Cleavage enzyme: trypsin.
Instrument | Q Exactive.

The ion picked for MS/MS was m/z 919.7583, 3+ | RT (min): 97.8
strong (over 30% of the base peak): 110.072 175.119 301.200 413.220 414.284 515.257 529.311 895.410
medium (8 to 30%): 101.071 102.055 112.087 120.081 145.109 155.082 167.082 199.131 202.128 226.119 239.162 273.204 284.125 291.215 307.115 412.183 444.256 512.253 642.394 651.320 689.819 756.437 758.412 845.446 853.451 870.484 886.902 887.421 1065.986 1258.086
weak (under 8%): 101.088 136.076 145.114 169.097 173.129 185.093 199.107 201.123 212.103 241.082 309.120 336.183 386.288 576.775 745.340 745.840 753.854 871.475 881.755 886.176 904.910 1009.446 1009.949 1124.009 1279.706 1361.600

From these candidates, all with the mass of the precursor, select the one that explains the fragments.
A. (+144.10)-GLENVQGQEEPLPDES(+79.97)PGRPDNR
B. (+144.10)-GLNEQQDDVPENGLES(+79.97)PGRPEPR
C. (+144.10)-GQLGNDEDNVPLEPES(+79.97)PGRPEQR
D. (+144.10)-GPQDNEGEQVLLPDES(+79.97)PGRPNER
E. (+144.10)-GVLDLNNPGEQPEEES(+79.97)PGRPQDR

(+144.10)-GVLDLNNPGEQPEEES(+79.97)PGRPQDR, option E. For the b and y ions, the match counts are 3 for A, 2 for B, 3 for C, 5 for D and 11 for E.

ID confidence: 0.99
Matched peaks: immonium Q 101.071, immonium E 102.055, immonium R-NH3 112.087, tag ion 145.109, int(PG) 155.082, y1 175.119, b1 202.128, int(NP) 212.103, int(QP) 226.119, a2 273.204, int(PGE) 284.125, b2 301.200, y5(2+) 336.183, a3 386.288, int(PGEQ) 412.183, y7(2+) 413.220, b3 414.284, y9-H3PO4(2+) 512.253, y4 515.257, b4 529.311, y10-H3PO4(2+) 576.775, b5 642.394, int(PGRPQD) 651.320, y12-H3PO4(2+) 689.819, y13-H3PO4(2+) 753.854, b6 756.437, b7-NH3 853.451, b7 870.484, y16-H3PO4(2+) 895.410, y18-H3PO4(2+) 1009.446, y18-H3PO4(2+) isotope 1009.949, y19-H3PO4(2+) 1065.986